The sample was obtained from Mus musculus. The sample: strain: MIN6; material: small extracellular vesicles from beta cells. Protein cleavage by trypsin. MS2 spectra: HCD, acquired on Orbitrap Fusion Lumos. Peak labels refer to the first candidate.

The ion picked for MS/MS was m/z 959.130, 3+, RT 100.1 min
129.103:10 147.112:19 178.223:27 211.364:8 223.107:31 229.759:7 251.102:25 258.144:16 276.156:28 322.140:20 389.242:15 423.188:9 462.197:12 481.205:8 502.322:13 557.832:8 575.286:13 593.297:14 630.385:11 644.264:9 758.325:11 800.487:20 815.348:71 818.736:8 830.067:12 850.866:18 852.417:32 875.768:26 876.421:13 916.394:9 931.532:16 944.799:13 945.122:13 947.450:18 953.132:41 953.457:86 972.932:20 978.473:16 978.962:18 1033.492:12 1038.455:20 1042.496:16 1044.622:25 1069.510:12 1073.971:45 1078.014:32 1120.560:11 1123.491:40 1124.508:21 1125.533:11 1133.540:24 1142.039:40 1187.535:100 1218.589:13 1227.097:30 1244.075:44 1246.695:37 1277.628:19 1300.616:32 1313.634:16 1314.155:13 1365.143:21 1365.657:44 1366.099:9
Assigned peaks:
147.11 y1
276.16 y2
389.24 y3
502.32 y4
630.39 y5
800.49 y7
931.53 y8
1044.62 y9
1246.70 y11
978.47 y18++
1042.50 y19++
1078.01 y20++
1142.04 y21++
1227.10 y23++
1277.63 y24++
251.10 b2
322.14 b3
423.19 b4
593.30 b6
129.10 y1-H2O
258.14 y2-H2O
1033.49 y19-H2O++
1069.51 y20-NH3++
1133.54 y21-NH3++
1218.59 y23-NH3++
462.20 b5-H2O
575.29 b6-H2O
223.11 a2
953.13 precursor-H2O+++
953.46 precursor-NH3+++
Candidate: SYATGIQAQGGTNINDAMLMAVQLLEK with a calcium ion in place of two protons (+37.947 Da) (unlocalised)
Probability correct: 90%
Alternative assignments: nothing close
Protein match: Inter-alpha-trypsin inhibitor heavy chain H4 (ITIH4, Q3T052) | Protein's organism: Bos taurus